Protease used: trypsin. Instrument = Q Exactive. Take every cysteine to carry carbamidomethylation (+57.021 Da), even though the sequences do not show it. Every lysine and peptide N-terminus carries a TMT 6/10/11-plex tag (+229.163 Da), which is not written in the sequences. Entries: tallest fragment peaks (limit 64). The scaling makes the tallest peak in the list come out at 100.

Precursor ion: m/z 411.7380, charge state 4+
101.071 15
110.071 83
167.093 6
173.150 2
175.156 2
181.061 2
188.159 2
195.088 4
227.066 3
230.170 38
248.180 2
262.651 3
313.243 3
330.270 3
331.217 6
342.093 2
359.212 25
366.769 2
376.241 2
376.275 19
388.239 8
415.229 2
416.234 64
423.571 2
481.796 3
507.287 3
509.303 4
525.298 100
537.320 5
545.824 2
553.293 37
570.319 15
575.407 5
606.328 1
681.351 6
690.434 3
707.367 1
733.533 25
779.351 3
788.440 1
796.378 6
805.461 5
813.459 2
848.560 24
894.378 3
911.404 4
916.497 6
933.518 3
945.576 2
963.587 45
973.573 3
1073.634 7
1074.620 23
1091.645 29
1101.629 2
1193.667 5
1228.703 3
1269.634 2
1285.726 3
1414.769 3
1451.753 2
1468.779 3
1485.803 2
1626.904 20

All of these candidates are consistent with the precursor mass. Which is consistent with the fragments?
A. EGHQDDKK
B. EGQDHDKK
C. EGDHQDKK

Candidate A. The matched b and y ions number 13 for A, 9 for B and 9 for C.

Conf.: 0.99
Annotation: y1 at 376.275, y2 at 733.533, y3 at 848.560, y4 at 963.587, y5 at 1091.645, y6 at 1228.703, y7 at 1285.726, b1 at 359.212, b2 at 416.234, b3 at 553.293, b4 at 681.351, b5 at 796.378, b6 at 911.404, y4-H2O at 945.576, y5-H2O at 1073.634, y5-NH3 at 1074.620, y5-H2O²⁺ at 537.320, b5-NH3 at 779.351, b6-NH3 at 894.378, a1 at 331.217, a2 at 388.239, a3 at 525.298, int(GH-CO) at 167.093, int(GH) at 195.088, imm(Q) at 101.071, imm(H) at 110.071, intact tag at 230.170